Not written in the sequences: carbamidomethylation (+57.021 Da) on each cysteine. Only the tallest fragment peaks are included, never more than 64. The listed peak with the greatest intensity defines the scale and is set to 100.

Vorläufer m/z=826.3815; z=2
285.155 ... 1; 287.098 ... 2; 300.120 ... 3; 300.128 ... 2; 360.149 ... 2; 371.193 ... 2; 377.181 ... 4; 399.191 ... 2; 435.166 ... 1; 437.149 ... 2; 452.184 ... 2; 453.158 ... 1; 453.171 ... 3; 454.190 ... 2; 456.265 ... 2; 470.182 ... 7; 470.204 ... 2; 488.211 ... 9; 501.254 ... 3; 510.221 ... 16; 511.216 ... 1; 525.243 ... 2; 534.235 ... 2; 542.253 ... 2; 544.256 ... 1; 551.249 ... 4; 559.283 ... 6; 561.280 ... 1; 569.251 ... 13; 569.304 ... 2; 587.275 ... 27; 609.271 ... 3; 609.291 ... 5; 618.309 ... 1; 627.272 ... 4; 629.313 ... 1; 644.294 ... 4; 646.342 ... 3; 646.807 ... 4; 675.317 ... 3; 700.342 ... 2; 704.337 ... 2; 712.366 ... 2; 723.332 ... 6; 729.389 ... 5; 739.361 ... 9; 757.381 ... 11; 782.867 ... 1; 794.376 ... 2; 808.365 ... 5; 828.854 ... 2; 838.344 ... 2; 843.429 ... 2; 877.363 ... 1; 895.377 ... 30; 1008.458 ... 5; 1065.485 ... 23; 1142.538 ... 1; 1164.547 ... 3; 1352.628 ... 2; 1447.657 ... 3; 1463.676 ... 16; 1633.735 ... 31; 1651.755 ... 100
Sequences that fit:
  STNGQVGIGDNVSM(ox)EK | very high, 99%
Mods: oxidation on M14; Error: -2.1 ppm; Share of listed intensity explained: 71%; Bond coverage: 11 of 15; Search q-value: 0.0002; Taxon: Akkermansia muciniphila; Termini: one end was not made by the enzyme
Explained peaks: internal GQV = 285.155, internal GDN = 287.098, internal NGQ = 300.128, b4 = 360.149, b5-H2O = 470.204, b5 = 488.211, y4 = 510.221, a6 = 559.283, b6 = 587.275, y5 = 609.291, b7-NH3 = 627.272, b7 = 644.294, y12^2 = 646.807, y13^2 = 675.317, y6 = 723.332, a8 = 729.389, b8-H2O = 739.361, b8 = 757.381, y15^2 = 782.867, precursor-CH4SO^2 = 794.376, y8-H2O = 877.363, y8 = 895.377, y9 = 1008.458, y10 = 1065.485, b12 = 1142.538, y11 = 1164.547, y14 = 1463.676, precursor = 1651.755

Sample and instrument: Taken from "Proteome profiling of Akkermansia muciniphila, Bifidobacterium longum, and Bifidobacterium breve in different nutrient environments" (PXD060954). The specimen is from Akkermansia muciniphila ATCC BAA-835. Enzymatic digestion was performed using trypsin. The measurements were made on timsTOF Pro.